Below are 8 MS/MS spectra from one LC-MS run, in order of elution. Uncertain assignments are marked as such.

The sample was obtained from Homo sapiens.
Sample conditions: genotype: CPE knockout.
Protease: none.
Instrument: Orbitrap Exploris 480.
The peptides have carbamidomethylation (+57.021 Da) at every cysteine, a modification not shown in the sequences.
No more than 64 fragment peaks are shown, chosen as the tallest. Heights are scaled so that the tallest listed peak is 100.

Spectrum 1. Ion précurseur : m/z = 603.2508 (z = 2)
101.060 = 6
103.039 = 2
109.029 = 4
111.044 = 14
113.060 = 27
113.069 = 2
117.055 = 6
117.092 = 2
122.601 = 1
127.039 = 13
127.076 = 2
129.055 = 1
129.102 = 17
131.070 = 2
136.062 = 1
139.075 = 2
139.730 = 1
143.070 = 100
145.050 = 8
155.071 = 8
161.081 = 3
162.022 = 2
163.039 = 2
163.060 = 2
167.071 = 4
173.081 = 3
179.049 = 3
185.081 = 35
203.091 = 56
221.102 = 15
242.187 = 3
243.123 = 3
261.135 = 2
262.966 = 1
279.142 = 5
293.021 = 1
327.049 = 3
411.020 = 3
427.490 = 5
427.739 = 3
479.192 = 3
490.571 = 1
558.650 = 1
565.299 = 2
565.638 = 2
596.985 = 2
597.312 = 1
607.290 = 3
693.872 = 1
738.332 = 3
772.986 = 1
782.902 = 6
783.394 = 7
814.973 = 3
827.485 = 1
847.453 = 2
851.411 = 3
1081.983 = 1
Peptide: none found

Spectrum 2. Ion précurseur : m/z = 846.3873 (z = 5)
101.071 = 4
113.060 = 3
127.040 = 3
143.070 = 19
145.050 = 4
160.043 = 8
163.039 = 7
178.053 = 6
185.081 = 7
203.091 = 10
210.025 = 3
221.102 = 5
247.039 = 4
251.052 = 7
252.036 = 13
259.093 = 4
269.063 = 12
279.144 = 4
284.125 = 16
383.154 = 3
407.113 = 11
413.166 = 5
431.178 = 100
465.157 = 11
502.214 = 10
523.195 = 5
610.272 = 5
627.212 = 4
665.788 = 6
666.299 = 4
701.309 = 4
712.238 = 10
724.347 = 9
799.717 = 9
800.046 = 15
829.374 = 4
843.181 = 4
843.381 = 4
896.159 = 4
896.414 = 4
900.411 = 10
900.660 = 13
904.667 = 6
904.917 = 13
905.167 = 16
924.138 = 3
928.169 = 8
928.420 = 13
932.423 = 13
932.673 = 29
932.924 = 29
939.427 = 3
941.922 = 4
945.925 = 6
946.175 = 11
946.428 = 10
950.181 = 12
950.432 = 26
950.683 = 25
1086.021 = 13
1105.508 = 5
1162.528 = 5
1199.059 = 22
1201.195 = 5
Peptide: no reliable match

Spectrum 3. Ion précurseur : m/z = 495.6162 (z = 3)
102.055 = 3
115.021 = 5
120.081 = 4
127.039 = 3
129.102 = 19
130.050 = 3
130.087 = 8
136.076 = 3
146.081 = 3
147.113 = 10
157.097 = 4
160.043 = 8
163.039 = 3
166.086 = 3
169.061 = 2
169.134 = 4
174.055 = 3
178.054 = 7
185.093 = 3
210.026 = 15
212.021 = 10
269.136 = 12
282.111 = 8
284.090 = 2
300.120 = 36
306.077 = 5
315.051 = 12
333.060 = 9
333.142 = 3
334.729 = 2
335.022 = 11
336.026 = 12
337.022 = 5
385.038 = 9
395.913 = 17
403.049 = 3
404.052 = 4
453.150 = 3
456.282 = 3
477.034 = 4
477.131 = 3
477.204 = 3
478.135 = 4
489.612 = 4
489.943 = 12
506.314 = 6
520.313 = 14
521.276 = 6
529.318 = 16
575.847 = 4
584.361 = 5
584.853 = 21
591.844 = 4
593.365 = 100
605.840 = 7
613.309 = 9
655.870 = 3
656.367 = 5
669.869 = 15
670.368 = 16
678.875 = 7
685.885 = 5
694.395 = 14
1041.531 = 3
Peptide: PSDPRLRQFLQK (strong, 90%)
Fragment ions:
- 120.081: imm F
- 129.102: y1-H2O
- 130.087: y1-NH3
- 147.113: y1
- 157.097: a2
- 185.093: b2
- 282.111: b3-H2O
- 300.120: b3
- 395.913: y9+++
- 489.612: p-H2O+++
- 489.943: p-NH3+++
- 584.853: y9-NH3++
- 593.365: y9++
- 605.840: b10++
- 669.869: b11++
- 670.368: b11++ M+1
- 685.885: y11-NH3++
- 694.395: y11++

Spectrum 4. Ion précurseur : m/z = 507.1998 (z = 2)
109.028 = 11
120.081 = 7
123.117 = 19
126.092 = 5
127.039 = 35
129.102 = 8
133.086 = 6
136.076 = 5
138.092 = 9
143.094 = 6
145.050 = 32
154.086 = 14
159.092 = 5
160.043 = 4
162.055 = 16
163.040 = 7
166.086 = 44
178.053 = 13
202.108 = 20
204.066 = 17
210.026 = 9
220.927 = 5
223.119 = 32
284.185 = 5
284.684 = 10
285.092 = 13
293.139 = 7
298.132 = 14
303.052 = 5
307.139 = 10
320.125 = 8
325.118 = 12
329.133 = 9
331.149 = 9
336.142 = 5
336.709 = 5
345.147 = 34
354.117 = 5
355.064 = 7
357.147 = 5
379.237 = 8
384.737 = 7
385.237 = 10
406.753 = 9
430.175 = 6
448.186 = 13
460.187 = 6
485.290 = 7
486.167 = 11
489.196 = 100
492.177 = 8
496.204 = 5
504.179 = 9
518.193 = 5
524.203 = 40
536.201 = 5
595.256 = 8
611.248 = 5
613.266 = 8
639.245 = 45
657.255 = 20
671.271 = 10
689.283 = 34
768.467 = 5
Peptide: unidentified

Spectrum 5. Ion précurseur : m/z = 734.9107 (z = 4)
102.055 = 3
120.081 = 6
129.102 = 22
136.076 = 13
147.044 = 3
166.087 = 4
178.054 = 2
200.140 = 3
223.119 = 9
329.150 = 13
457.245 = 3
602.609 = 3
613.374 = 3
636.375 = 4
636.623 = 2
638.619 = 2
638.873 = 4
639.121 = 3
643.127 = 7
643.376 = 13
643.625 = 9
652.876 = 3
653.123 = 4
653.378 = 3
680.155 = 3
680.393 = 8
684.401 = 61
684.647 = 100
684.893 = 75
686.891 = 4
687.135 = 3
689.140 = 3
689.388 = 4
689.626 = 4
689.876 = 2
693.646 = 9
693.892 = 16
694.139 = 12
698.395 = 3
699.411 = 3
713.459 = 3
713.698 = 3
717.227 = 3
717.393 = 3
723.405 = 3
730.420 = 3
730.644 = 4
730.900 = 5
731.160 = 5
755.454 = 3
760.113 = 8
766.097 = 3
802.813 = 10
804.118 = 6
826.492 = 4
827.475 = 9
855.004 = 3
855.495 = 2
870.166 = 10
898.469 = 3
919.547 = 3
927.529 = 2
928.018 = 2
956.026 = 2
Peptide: GIMRRVLPPGNRRYPNHRHRARIN (very weak, 25%)
Fragment ions:
- 136.076: imm Y
- 717.393: y11++
- 730.420: p-H2O++++
- 730.644: p-NH3++++
- 730.900: p-NH3++++ M+1
- 826.492: b7

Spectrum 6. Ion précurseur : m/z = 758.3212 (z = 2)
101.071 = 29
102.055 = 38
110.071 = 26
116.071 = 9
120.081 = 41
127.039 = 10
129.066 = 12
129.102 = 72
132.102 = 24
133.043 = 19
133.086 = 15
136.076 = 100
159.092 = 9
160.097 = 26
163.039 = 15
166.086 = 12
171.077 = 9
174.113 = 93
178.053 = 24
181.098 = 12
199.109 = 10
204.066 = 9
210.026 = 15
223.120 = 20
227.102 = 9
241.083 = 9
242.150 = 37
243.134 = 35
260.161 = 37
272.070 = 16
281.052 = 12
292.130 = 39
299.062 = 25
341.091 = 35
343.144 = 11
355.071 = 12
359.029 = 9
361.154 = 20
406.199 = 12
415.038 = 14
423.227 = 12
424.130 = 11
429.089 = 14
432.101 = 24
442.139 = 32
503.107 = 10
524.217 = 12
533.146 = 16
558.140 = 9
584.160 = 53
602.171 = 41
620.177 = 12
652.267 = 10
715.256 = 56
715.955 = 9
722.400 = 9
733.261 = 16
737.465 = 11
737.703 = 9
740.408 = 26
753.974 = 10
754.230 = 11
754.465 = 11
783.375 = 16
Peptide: [Gln->pyro-Glu]-QCCTSICSLYQL (very strong, 99%)
Fragment ions:
- 101.071: imm Q
- 132.102: y1
- 133.043: imm C(cam)
- 136.076: imm Y
- 242.150: y2-H2O
- 243.134: y2-NH3
- 260.161: y2
- 272.070: b2
- 343.144: SIC-H2O internal
- 361.154: SIC internal
- 406.199: y3-NH3
- 423.227: y3
- 432.101: b3
- 524.217: CSLY internal
- 533.146: b4
- 602.171: b5-H2O
- 620.177: b5
- 715.256: b6-H2O
- 733.261: b6
- 783.375: y6

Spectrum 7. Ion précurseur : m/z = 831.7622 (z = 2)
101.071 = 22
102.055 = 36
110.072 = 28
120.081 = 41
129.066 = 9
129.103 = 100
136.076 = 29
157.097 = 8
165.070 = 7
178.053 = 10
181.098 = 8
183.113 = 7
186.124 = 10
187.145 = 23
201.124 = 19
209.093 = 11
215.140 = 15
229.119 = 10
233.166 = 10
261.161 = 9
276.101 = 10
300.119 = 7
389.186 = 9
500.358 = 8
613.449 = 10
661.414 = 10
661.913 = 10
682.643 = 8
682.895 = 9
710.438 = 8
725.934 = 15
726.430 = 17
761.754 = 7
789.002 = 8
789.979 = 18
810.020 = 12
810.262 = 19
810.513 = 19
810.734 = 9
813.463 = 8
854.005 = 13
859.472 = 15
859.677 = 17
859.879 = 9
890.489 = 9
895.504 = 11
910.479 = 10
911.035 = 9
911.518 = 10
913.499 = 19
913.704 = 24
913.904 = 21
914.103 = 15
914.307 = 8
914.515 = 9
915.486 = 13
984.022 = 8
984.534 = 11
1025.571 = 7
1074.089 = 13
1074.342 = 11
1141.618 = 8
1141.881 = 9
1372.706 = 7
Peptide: no peptide assigned

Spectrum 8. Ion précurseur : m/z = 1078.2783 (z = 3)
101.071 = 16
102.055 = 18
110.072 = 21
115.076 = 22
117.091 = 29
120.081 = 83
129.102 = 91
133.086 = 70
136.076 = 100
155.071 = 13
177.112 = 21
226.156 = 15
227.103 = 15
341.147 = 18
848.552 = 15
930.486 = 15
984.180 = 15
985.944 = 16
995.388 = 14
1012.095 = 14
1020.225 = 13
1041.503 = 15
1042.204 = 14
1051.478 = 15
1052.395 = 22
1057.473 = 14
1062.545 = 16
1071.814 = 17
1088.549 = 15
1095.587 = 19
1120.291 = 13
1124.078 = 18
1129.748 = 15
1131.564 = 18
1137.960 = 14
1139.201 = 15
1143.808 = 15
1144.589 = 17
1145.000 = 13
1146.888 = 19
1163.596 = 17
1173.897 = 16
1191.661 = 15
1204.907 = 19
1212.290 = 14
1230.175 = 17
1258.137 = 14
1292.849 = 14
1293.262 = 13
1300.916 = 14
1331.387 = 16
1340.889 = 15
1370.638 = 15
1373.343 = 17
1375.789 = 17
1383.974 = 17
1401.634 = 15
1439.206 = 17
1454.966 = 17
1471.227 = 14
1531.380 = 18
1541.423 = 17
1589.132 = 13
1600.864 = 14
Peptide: no reliable match